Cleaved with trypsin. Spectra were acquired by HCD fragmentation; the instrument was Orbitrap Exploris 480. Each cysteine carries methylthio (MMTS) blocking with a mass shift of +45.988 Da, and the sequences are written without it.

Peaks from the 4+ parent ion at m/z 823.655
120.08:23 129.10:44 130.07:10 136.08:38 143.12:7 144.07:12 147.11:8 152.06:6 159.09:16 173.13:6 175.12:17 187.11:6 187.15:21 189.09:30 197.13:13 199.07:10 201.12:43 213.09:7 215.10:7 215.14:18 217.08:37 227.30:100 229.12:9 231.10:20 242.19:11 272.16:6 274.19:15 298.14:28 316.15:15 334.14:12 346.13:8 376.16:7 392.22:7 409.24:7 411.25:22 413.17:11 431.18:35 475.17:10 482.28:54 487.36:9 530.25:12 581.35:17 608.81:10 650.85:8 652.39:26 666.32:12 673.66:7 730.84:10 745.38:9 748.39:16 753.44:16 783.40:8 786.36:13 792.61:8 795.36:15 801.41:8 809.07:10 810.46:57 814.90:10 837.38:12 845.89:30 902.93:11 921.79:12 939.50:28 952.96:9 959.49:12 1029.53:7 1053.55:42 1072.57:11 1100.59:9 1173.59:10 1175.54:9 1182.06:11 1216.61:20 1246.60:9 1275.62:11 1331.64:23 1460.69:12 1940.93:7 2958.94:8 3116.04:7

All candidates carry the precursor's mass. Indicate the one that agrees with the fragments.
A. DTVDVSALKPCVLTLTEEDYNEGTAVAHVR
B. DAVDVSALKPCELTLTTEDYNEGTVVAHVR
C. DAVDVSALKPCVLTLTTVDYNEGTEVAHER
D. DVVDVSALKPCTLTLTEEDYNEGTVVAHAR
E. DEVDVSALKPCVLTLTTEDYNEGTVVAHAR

A.

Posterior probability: 99%
Annotation:
immonium Y 136.08
int. TV-CO 173.13
y1 175.12
int. VS 187.11
int. LT-CO 187.15
a2 189.09
int. LT-H2O 197.13
b2-H2O 199.07
int. TV 201.12
int. TE-H2O 213.09
int. VD 215.10
int. LT 215.14
b2 217.08
int. TE 231.10
int. LK 242.19
int. SAL 272.16
y2 274.19
b3-H2O 298.14
b3 316.15
int. PCV 346.13
y3 411.25
b4-H2O 413.17
b4 431.18
int. TEED 475.17
y4 482.28
b5 530.25
y5 581.35
y11 2+ 608.81
y6 652.39
y12 2+ 666.32
y13 2+ 730.84
y7 753.44
b8-H2O 783.40
y14-H2O 2+ 786.36
y14 2+ 795.36
b8 801.41
y8 810.46
y15-NH3 2+ 837.38
y15 2+ 845.89
y9 939.50
y17 2+ 952.96
y10 1053.55
b11 1175.54
y21 2+ 1182.06
y11 1216.61
y12 1331.64
y13 1460.69